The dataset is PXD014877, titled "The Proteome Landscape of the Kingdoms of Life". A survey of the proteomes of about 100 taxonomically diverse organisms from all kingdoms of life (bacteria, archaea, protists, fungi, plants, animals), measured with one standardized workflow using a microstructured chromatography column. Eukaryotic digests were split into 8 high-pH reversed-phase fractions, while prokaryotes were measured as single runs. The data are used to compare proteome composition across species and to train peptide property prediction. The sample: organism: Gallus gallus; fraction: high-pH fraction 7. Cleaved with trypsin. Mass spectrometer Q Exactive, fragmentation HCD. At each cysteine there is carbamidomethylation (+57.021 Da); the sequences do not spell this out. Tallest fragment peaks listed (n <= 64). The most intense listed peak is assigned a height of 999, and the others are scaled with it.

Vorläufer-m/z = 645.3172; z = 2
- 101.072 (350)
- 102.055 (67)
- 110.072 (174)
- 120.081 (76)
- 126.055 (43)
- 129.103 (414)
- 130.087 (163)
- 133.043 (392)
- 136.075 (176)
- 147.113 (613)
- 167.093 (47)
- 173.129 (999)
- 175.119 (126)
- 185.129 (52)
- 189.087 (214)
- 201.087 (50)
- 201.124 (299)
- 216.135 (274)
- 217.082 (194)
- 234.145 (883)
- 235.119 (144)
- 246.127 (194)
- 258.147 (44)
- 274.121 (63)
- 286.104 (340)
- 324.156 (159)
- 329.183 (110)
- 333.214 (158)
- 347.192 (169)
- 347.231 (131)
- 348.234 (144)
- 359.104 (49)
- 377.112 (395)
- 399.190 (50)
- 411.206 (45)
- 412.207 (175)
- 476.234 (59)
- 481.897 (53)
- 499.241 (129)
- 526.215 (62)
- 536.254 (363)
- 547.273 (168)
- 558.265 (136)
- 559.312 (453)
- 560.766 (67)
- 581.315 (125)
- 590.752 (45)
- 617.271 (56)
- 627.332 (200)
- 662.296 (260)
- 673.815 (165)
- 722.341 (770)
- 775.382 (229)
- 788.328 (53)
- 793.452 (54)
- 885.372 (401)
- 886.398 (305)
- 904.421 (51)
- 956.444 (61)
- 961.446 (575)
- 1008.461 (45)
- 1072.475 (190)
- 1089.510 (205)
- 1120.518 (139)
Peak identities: 147.11 is y1, 347.19 is y3, 476.23 is y4, 547.27 is y5, 662.30 is y6, 775.38 is y7, 904.42 is y8, 961.45 is y9, 1089.51 is y10, 201.12 is b2, 329.18 is b3, 129.10 is y1-H2O, 130.09 is y1-NH3, 258.15 is y2-H2O, 886.40 is y8-H2O, 1072.48 is y10-NH3, 536.25 is y10-H2O(2+), 173.13 is a2, 101.07 is imm Q, 102.06 is imm E
Candidate: SIQGELDAEAEK (prob. 0.99)
Chemical formula: C53H88N14O23; Theoretical neutral mass: 1288.6147 Da; Precursor mass error: +4.0 ppm; Bonds covered: 9 of 11; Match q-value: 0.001; Species: Gallus gallus; Measured neutral mass: 1288.620 Da